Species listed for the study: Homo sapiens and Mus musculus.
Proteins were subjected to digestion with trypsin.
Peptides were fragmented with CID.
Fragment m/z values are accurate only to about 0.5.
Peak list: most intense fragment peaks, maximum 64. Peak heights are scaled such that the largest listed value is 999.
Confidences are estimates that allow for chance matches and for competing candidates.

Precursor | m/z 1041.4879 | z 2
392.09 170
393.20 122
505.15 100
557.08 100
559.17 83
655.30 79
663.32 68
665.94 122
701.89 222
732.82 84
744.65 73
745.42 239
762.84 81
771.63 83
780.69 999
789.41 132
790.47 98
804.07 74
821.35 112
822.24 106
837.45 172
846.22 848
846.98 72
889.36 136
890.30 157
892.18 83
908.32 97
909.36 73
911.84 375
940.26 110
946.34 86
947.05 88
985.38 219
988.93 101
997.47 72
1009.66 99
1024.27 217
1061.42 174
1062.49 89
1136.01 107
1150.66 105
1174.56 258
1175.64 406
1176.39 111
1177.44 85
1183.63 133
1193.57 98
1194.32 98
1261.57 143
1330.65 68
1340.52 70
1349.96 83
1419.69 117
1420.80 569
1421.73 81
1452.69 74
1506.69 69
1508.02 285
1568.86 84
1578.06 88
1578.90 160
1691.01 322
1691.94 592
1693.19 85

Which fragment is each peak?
[(1174.56, "b_8"), (1061.42, "b_7"), (392.09, "y_4"), (1261.57, "b_9"), (889.36, "b_5"), (393.20, "b_1"), (1419.69, "b_11"), (821.35, "y_9"), (505.15, "y_5"), (1193.57, "y_13"), (908.32, "y_10"), (1062.49, "b_7 isotope"), (946.34, "b_6"), (559.17, "y_6-NH3"), (655.30, "b_3"), (909.36, "y_10 isotope"), (1340.52, "y_14"), (1506.69, "b_12"), (1330.65, "b_10-H2O"), (663.32, "y_7")]

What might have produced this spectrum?
[TMT6plex]-YFDSFGDLSSASAIMGNA (0.99)